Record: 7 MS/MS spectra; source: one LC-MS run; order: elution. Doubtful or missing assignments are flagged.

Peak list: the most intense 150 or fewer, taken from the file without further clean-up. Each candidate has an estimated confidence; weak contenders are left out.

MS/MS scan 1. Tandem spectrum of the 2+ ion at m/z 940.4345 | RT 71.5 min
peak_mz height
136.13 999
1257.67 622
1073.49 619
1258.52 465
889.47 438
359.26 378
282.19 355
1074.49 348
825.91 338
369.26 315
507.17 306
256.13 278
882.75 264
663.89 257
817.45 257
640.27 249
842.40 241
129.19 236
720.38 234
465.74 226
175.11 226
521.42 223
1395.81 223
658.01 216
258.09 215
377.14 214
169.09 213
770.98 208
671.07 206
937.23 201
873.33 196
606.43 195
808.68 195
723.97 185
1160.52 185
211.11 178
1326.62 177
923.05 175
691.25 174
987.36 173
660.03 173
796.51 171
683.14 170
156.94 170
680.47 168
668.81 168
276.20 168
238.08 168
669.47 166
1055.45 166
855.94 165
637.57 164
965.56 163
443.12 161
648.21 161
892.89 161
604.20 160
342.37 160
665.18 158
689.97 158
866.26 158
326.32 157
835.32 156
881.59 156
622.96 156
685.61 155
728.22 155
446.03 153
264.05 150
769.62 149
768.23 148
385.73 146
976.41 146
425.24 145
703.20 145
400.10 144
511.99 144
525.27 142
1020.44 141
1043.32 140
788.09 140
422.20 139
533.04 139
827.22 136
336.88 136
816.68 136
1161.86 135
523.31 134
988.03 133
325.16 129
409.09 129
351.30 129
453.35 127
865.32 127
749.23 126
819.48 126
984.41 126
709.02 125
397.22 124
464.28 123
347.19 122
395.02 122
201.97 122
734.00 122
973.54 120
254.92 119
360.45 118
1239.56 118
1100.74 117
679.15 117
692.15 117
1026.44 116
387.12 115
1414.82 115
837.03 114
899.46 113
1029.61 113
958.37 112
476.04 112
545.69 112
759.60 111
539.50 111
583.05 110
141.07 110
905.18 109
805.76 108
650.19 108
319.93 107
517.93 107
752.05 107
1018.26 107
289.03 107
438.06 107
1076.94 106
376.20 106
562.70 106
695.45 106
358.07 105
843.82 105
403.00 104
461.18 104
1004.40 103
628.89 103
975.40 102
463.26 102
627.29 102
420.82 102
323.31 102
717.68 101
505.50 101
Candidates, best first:
- LPASSS[Phospho]PSPSPTSSASPSR	90%
- LPASS[Phospho]SPSPSPTSSASPSR	5%
These differ only in where the modification sits.
Formula: C74H123N22O33P; Precursor mass error: +9.8 ppm; Explained intensity: 20%; Cleavages seen: 10 of 18; Source protein: GLC7-interacting protein 4 (GIP4, P39732); Position in protein: 457-475
Assignments (best match):
1257.67 → y13
1073.49 → y11
1258.52 → y13 iso1
889.47 → y9
359.26 → y3
282.19 → b3
1074.49 → y11 iso1
369.26 → b4
720.38 → b7
175.11 → y1
1160.52 → y12
211.11 → b2
1326.62 → y14-H3PO4
976.41 → y10
525.27 → b6-H3PO4
351.30 → b4-H2O
360.45 → y3 iso1

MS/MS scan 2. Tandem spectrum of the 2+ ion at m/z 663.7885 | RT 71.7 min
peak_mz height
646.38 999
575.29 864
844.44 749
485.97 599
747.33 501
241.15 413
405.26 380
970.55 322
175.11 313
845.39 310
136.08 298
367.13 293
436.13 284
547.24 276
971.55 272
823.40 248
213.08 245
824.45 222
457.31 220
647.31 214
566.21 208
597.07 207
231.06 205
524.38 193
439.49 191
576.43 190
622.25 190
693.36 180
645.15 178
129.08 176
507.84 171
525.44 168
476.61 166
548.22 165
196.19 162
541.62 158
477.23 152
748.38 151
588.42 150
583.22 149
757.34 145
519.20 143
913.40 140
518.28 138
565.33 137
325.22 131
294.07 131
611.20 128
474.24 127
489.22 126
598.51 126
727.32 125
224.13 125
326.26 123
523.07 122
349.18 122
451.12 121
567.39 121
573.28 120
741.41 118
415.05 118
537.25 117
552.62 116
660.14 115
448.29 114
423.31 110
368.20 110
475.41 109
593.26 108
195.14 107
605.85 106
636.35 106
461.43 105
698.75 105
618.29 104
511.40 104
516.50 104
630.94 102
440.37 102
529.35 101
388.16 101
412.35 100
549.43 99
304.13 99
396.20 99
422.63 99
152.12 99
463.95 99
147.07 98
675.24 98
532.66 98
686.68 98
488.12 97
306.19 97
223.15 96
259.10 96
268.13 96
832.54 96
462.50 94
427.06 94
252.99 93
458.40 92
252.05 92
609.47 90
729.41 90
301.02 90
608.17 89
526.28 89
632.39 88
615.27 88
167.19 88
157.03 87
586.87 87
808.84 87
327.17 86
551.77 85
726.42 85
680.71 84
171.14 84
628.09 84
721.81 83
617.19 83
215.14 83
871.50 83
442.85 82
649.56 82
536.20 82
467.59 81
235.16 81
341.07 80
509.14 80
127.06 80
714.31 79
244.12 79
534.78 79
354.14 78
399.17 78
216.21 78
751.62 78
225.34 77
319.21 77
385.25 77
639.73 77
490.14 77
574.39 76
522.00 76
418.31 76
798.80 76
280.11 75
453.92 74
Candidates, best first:
- EEGS[Phospho]PTAGITER	99%
Formula: C50H84N15O25P; Precursor mass error: +9.3 ppm; Explained intensity: 31%; Cleavages seen: 9 of 11; Source protein: Diacylglycerol O-acyltransferase 1 (DGA1, Q08650); Position in protein: 14-25
Assignments:
646.38 → y6
575.29 → y5
844.44 → y8
485.97 → y10-H3PO4^2
747.33 → y7
241.15 → b2-H2O
405.26 → y3
970.55 → y10-H3PO4
175.11 → y1
845.39 → y8 iso1
647.31 → y6 iso1
231.06 → a2
576.43 → y5 iso1
748.38 → y7 iso1
583.22 → b6-H3PO4
518.28 → y4
304.13 → y2
259.10 → b2
534.78 → y10^2
385.25 → b4-H3PO4

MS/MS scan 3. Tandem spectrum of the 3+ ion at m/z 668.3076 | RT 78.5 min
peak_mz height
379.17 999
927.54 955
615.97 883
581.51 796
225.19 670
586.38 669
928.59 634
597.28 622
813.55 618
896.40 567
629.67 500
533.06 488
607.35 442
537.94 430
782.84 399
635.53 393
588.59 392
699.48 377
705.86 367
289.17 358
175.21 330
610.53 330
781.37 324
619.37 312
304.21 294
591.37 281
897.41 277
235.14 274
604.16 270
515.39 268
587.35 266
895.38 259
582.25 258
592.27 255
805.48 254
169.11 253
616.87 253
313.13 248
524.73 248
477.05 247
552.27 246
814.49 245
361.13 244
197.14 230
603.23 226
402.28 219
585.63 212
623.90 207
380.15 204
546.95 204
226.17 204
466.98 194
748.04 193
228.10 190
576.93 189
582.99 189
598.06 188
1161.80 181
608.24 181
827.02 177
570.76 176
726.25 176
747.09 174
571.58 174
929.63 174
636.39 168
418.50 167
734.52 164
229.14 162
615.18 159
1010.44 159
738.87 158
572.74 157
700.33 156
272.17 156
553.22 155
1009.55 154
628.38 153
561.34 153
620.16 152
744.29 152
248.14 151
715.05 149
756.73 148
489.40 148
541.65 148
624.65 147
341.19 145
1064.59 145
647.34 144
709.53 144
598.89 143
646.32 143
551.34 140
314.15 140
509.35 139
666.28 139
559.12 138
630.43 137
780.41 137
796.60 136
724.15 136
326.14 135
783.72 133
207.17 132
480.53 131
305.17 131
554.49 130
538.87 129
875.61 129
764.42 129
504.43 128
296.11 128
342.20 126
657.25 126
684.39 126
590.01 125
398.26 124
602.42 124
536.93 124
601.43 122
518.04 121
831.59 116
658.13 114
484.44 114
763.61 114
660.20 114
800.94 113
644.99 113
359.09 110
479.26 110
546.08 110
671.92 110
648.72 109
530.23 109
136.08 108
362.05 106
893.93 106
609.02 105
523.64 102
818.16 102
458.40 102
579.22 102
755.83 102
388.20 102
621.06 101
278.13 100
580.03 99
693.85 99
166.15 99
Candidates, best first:
- HSAT[Phospho]PTS[Phospho]PHNNIALINR	70%
- HS[Phospho]ATPTS[Phospho]PHNNIALINR	15%
- HSAT[Phospho]PT[Phospho]SPHNNIALINR	10%
These differ only in where the modification sits.
Source protein: Target of rapamycin complex 2 subunit AVO2 (AVO2, Q04749); Position in protein: 327-343
Assignments (best match):
379.17 → b4-H3PO4
927.54 → y8
615.97 → y11-H3PO4^2
581.51 → y10^2
225.19 → b2
586.38 → y5
928.59 → y8 iso1
813.55 → y7
533.06 → y9^2
635.53 → precursor-H3PO4^3
699.48 → y6
289.17 → y2
175.21 → y1
610.53 → b16^3
515.39 → y4
587.35 → y5 iso1
814.49 → y7 iso1
197.14 → a2
402.28 → y3
380.15 → b4-H3PO4 iso1
700.33 → y6 iso1
272.17 → y2-NH3
744.29 → b7-H3PO4
1064.59 → y9
709.53 → b12^2
296.11 → b3
657.25 → b6-H2O
278.13 → b3-H2O

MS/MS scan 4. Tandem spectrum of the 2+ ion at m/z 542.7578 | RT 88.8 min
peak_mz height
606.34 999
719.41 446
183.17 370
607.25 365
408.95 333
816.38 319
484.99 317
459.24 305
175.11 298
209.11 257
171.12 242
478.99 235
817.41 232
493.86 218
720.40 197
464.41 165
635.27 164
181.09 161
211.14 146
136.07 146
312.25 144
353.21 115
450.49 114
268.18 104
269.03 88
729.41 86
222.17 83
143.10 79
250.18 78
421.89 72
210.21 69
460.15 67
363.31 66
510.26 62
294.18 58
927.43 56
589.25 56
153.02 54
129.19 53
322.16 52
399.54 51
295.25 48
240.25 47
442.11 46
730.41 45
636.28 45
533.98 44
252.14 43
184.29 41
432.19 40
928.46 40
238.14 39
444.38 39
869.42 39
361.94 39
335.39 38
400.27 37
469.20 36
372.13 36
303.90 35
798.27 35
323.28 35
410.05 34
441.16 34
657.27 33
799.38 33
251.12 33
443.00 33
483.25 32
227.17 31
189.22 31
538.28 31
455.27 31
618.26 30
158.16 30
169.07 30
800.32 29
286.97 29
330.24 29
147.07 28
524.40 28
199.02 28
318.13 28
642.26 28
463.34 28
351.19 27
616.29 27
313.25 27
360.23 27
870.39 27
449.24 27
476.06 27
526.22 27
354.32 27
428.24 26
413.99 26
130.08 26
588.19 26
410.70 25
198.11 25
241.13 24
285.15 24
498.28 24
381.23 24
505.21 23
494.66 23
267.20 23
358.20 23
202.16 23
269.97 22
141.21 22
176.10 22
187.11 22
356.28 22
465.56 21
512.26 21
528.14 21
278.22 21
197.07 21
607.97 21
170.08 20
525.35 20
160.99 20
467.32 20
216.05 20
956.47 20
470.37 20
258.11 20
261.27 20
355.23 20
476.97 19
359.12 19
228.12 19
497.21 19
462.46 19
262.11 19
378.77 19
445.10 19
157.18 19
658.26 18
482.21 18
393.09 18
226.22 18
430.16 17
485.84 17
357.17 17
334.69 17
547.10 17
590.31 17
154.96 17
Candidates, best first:
- ST[Phospho]PIFFHR	85%
- S[Phospho]TPIFFHR	10%
These differ only in where the modification sits.
Formula: C48H70N13O14P; Precursor mass error: +9.9 ppm; Explained intensity: 42%; Cleavages seen: 6 of 7; Source protein: Inactive diphosphatase DCS2 (DCS2, Q12123); Position in protein: 63-70
Assignments (best match):
606.34 → y4
719.41 → y5
607.25 → y4 iso1
408.95 → y6^2
816.38 → y6
459.24 → y3
175.11 → y1
171.12 → b2-H3PO4
493.86 → precursor-H3PO4^2
720.40 → y5 iso1
312.25 → y2
450.49 → y7-H3PO4^2
268.18 → b3-H3PO4
269.03 → b2
460.15 → y3 iso1
294.18 → y2-H2O
589.25 → y4-NH3
381.23 → b4-H3PO4
590.31 → y4-NH3 iso1

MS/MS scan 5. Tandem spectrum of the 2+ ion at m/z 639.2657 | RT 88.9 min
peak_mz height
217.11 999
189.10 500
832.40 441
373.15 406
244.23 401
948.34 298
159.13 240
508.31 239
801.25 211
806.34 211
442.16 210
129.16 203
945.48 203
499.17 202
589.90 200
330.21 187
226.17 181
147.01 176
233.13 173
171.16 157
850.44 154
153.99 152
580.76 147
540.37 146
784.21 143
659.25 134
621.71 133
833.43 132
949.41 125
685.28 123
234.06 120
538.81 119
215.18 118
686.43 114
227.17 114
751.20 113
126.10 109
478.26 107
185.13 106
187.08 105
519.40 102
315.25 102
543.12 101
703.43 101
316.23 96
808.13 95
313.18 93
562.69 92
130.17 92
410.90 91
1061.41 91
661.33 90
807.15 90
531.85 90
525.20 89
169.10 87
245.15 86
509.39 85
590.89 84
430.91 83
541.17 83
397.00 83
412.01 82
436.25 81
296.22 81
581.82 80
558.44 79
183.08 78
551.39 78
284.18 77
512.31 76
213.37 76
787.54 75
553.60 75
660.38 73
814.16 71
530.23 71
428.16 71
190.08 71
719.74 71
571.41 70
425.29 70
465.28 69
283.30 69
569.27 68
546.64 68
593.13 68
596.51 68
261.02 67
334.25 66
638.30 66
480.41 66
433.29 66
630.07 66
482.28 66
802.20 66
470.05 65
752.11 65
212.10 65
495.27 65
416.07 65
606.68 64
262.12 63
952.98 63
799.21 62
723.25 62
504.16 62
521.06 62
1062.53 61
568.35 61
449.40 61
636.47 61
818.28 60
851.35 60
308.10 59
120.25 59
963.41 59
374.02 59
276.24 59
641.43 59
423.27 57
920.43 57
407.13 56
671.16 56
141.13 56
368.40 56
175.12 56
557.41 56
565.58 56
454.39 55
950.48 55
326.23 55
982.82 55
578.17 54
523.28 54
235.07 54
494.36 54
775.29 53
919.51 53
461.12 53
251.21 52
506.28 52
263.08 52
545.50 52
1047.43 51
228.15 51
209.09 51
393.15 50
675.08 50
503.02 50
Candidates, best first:
- SEIFC[Carbamidomethyl]TS[Phospho]PEK	95%
Formula: C51H81N12O22PS; Precursor mass error: +9.5 ppm; Explained intensity: 24%; Cleavages seen: 6 of 9; Source protein: Serine/threonine-protein phosphatase 1 regulatory subunit GAC1 (GAC1, P28006); Position in protein: 60-69
Assignments:
217.11 → b2
189.10 → a2
373.15 → y3
948.34 → y7
801.25 → y6
442.16 → y4-H3PO4
330.21 → b3
147.01 → y1
850.44 → y7-H3PO4
784.21 → y6-NH3
949.41 → y7 iso1
1061.41 → y8
802.20 → y6 iso1
1062.53 → y8 iso1
851.35 → y7-H3PO4 iso1
963.41 → y8-H3PO4
374.02 → y3 iso1
276.24 → y2

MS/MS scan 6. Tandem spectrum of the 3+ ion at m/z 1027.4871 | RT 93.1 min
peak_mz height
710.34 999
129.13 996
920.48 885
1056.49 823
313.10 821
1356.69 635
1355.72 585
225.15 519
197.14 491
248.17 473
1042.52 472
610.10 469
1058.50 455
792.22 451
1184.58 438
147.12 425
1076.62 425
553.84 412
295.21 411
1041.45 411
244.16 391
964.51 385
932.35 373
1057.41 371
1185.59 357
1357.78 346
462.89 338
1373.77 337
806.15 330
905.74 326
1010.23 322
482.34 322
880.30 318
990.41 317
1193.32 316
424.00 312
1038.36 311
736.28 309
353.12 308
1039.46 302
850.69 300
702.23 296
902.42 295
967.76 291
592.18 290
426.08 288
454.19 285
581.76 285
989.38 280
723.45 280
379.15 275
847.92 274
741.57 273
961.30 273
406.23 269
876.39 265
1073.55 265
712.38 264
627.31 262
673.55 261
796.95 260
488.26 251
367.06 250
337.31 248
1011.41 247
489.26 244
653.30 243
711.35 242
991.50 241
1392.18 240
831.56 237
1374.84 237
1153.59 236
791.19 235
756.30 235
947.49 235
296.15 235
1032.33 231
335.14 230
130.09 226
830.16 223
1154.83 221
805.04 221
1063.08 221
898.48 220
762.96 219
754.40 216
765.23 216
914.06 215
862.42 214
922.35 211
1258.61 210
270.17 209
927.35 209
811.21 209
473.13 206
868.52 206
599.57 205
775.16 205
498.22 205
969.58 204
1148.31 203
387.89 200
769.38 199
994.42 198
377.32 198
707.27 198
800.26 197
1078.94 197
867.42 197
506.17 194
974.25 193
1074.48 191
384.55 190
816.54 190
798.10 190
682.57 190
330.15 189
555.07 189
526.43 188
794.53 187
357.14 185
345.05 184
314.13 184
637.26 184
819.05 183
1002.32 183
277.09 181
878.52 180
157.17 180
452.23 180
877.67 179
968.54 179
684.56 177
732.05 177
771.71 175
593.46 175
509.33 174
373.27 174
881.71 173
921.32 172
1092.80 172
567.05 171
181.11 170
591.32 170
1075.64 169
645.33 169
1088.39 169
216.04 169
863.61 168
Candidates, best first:
- HSQEQNSSSAKPSQIPTVSS[Phospho]PLGFEETK	85%
- HSQEQNSSSAKPSQIPTVS[Phospho]SPLGFEETK	10%
These differ only in where the modification sits.
Formula: C127H203N36O51P; Precursor mass error: +8.4 ppm; Explained intensity: 25%; Cleavages seen: 13 of 27; Source protein: Regulatory protein SIR4 (SIR4, P11978); Position in protein: 913-940
Assignments (best match):
710.34 → y6
129.13 → y1-H2O
920.48 → y8
1056.49 → b10
225.15 → b2
197.14 → a2
248.17 → y2
1184.58 → b11
147.12 → y1
1076.62 → y10-H3PO4
1057.41 → b10 iso1
1185.59 → b11 iso1
1373.77 → y13-H3PO4
482.34 → b4
353.12 → b3
406.23 → b7^2
488.26 → y4-H2O
653.30 → y5
711.35 → y6 iso1
1374.84 → y13-H3PO4 iso1
335.14 → b3-H2O
377.32 → y3
707.27 → b6-NH3
506.17 → y4
921.32 → y8 iso1

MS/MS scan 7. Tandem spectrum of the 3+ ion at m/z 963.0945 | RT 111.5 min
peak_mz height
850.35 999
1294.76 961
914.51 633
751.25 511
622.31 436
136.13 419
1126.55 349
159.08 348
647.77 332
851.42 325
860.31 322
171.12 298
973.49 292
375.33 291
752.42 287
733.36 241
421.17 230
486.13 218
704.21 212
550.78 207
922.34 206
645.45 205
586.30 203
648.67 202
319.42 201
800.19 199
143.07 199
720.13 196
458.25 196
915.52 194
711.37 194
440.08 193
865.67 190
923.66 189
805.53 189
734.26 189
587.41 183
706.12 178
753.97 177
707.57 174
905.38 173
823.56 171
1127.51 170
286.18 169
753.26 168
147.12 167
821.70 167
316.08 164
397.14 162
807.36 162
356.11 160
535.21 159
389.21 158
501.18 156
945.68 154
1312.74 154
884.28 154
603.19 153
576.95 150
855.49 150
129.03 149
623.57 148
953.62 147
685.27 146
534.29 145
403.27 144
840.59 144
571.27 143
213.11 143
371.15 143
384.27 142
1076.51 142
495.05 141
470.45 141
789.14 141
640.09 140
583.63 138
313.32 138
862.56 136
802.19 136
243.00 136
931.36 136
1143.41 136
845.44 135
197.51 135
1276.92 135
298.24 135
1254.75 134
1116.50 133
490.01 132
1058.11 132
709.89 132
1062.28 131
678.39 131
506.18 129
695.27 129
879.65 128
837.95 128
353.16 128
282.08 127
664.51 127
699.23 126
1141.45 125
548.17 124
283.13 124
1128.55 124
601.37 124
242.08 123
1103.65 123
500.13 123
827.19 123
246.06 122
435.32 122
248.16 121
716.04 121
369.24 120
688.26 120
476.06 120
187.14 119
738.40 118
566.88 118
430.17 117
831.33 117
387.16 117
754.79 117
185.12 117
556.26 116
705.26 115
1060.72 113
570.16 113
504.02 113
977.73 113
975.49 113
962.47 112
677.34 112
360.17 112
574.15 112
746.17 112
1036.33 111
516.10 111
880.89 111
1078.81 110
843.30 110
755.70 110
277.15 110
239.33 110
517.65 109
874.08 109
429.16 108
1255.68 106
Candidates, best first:
- VAASETFT[Phospho]ATSEDDQQYIVESSEATK	30%
- VAASETFTATS[Phospho]EDDQQYIVESSEATK	20%
- VAASET[Phospho]FTATSEDDQQYIVESSEATK	20%
- VAAS[Phospho]ETFTATSEDDQQYIVESSEATK	15%
- something unlisted	15%
These differ only in where the modification sits.
Source protein: Purine-cytosine permease FCY2 (FCY2, P17064); Position in protein: 31-56
Assignments (best match):
850.35 → y8
751.25 → y7
622.31 → y6
136.13 → imm(Y)
1126.55 → y10
851.42 → y8 iso1
171.12 → b2
752.42 → y7 iso1
733.36 → y7-H2O
143.07 → a2
458.25 → b5
1127.51 → y10 iso1
147.12 → y1
535.21 → y5
242.08 → b3
248.16 → y2

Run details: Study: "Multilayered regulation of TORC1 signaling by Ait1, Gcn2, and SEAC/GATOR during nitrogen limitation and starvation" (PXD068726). Species of origin: Saccharomyces cerevisiae. The protein sample was treated with trypsin for digestion. Instrument for these spectra: Orbitrap Fusion Lumos. Fragment masses are of low resolution, good to about 0.5 m/z.